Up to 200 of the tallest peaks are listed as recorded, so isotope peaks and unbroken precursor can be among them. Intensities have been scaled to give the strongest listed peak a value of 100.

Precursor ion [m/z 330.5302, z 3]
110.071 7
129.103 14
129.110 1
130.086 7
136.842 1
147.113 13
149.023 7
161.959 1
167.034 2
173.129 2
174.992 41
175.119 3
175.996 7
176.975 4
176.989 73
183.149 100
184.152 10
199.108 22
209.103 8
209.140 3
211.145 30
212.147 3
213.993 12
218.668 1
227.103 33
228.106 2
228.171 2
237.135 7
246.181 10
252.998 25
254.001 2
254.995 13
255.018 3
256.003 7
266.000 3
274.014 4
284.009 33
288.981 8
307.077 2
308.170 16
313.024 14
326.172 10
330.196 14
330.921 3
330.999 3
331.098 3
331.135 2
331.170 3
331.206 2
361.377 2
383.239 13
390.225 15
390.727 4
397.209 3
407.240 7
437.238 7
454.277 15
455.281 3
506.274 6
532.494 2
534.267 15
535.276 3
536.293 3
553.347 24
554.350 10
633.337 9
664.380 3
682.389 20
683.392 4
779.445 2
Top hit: PLPEVAHVK - almost certain
Molecular formula: C46H76N12O12
Mass error: -1.8 ppm
Intensity explained: 49%
Protein's organism: Homo sapiens
Residues whose order the peaks leave open: P1-L2
Assignments: {"147.113": "y1", "246.181": "y2", "383.239": "y3", "454.277": "y4", "553.347": "y5", "682.389": "y6", "779.445": "y7", "390.225": "y7 2+", "211.145": "b2", "437.238": "b4", "129.103": "y1-H2O", "130.086": "y1-NH3", "228.171": "y2-H2O", "664.380": "y6-H2O", "183.149": "a2", "308.170": "internal VAH", "326.172": "internal PEV", "397.209": "internal PEVA", "407.240": "internal VAHV", "534.267": "internal PEVAH", "633.337": "internal PEVAHV", "110.071": "Imm-H", "184.152": "a2 iso1", "212.147": "b2 iso1", "390.727": "y7 2+ iso1", "455.281": "y4 iso1", "554.350": "y5 iso1", "683.392": "y6 iso1"}

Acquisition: The specimen is from Homo sapiens. Dissociation method: HCD.